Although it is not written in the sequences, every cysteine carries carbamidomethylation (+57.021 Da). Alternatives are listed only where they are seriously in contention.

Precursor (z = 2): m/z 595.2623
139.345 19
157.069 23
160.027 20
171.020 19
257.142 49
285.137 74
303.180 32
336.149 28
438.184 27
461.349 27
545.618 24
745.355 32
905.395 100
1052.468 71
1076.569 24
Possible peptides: {"HFCANQEQR": "almost certain"}
Mods: only the fixed ones
Calculated mass: 1188.5094 Da
Intensity explained: 57%
Bond coverage: 3 of 8
Source protein: GATOR complex protein DEPDC5 isoform X1 (LOC113504386, A0A7E5WNV1)
Precursor neutral mass: 1188.510 Da
Labelled peaks: 303.180 = y(2); 905.395 = y(7); 1052.468 = y(8); 285.137 = b(2); 257.142 = a(2)

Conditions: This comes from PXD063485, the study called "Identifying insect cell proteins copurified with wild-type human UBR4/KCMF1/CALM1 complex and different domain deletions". The biological source of the sample is Trichoplusia ni. Experimental condition: strain: High Five cells; material: purified recombinant human UBR4/KCMF1/CALM1 complex with copurified insect proteins; extract: HisTrap affinity and size-exclusion purification. Protein digestion was performed with trypsin. Recorded with HCD fragmentation (instrument: Orbitrap Exploris 480).